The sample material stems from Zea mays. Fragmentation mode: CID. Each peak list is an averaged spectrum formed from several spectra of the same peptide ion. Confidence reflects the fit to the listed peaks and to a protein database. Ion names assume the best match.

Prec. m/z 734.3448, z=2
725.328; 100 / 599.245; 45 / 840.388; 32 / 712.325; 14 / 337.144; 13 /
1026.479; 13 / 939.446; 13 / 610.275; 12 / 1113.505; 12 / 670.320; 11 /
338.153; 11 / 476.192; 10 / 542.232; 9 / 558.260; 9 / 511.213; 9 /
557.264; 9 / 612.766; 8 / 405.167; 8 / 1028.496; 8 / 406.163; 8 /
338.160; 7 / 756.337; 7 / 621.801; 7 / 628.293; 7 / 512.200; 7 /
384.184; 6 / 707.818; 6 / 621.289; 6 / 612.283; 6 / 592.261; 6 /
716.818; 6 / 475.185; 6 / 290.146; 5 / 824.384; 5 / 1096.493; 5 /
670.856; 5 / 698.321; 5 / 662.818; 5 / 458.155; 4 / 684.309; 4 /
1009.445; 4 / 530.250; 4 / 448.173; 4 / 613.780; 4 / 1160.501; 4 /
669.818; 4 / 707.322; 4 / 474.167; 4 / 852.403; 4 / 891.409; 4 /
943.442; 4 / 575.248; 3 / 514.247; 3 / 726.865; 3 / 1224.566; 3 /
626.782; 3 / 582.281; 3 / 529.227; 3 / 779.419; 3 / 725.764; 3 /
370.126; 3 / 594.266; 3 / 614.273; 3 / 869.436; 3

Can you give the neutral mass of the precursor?
1466.675 Da, the result of (m/z minus 1.00728) times 2.

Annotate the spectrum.
y2+ +DR	290.146
y3+ +D	405.167
y4+ +H	542.232
y5+ +G	599.245
y6+ +L	712.325
y7+ +Q	840.388
y8+ +V	939.446
y9+ +S	1026.479
y10+ +S	1113.505
y10++	557.264
y11++ +Q	621.289
y12++ +P	669.818
b5+	529.227
b6+ +V	628.293
b7+ +Q	756.337
b8+ +L	869.436
y9-NH3+	1009.445
y10-NH3+	1096.493
y11-NH3+	1224.566
y11-H2O++	612.283
y11-NH3++	612.766
b3-H2O+	337.144
b5-H2O+	511.213
b5-NH3+	512.200
b6-H2O+	610.275
b8-NH3+	852.403
b11-H2O+	1160.501
prec-H2O++	725.328
y11++ M+1	621.801

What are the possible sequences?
{"EPQSSVQLGHDDR": "near certain"}

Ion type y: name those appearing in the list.
y2, y3, y4, y5, y6, y7, y8, y9, y10, y11 and y12.

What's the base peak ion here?
At m/z 725.328 the ion is prec-H2O++, which denotes the whole peptide after loss of water.

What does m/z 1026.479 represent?
That peak, m/z 1026.479, is y9+: the last 9 residues (SVQLGHDDR), charge 1+.

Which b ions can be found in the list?
b5, b6, b7 and b8.